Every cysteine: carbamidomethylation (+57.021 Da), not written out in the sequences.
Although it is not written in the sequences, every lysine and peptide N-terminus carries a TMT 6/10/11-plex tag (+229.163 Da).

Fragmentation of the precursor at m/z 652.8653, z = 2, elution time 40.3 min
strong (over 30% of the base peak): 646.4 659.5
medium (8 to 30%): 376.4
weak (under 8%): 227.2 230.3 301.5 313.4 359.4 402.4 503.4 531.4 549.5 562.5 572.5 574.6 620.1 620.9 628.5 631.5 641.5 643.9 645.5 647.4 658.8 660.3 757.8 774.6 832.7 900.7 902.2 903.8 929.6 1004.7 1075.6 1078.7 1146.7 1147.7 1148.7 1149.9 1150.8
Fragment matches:
- 376.4: y1 +K
- 562.5: y2 +W
- 659.5: y3 +P
- 774.6: y4 +D
- 1004.7: y6 +TE
- 301.5: b1 +A
- 531.4: b3 +TE
- 646.4: b4 +D
- 929.6: b6 +PW
- 641.5: y3-H2O
- 628.5: b4-H2O
- 503.4: a3
- 643.9: parent-H2O^2
- 647.4: b4 iso1
Possible sequences:
1. ATEDPWK, probability 99%
Formula: C54[13C]8H95N11[15N]2O17 | Theoretical neutral mass: 1303.7178 Da | Precursor error: -1.3 ppm | Termini: one end was not made by the enzyme | Order not fixed by the main ion series: T2-E3

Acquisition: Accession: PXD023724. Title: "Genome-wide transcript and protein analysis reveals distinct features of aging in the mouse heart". Material from Mus musculus was analysed. Protease: trypsin. Instrument: Orbitrap Fusion (fragmentation by CID). MS2 resolution: low (0.5 m/z tolerance).